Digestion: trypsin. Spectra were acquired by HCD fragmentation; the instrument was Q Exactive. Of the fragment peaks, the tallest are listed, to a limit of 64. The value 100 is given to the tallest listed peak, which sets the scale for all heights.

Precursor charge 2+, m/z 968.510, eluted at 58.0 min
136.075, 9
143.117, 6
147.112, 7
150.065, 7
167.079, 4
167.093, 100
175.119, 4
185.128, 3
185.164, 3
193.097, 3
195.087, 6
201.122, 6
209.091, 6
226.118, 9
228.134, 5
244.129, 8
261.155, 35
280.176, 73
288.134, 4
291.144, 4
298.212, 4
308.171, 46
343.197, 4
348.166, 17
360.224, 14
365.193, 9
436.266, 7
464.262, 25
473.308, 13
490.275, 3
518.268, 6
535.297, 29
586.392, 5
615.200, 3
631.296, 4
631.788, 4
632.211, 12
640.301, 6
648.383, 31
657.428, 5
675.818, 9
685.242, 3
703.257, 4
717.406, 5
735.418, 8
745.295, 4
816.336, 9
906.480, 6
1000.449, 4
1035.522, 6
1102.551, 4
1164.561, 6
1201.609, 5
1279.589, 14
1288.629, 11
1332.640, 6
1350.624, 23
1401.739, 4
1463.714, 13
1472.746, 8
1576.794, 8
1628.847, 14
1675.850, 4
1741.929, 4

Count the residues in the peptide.
The peptide has 18 residues.

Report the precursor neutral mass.
The m/z less the proton mass (1.00728), all multiplied by 2, is 1935.005 Da.

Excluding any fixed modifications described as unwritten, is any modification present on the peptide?
Yes, the following: carbamidomethylation on H1.

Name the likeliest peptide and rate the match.
1. H(cam)IGVAISGNEEDALLVNK | probable, 85%

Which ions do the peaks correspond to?
147.11,y1
167.09,a1
185.13,int(AI)
201.12,int(IS)
228.13,int(GVA)
244.13,y2-NH3
261.16,y2
280.18,a2
298.21,int(ALL)
308.17,b2
343.20,y3-NH3
360.22,y3
365.19,b3
436.27,a4
464.26,b4
473.31,y4
518.27,b10 2+
535.30,b5
586.39,y5
631.30,b12-H2O 2+
631.79,b12-NH3 2+
640.30,b12 2+
648.38,b6
657.43,y6
675.82,b13 2+
717.41,b7-H2O
735.42,b7
906.48,b9
1035.52,b10
1164.56,b11
1201.61,y11
1279.59,b12
1288.63,y12
1350.62,b13
1463.71,b14
1472.75,y14
1576.79,b15
1628.85,y16
1675.85,b16
1741.93,y17

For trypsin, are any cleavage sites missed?
None present.

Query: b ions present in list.
b2, b3, b4, b5, b6, b7, b9, b10, b11, b12, b13, b14, b15 and b16.

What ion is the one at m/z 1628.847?
m/z 1628.847 is assigned as y16, that is, the last 16 residues (GVAISGNEEDALLVNK), charge 1+.

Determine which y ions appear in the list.
y1, y2, y3, y4, y5, y6, y11, y12, y14, y16 and y17.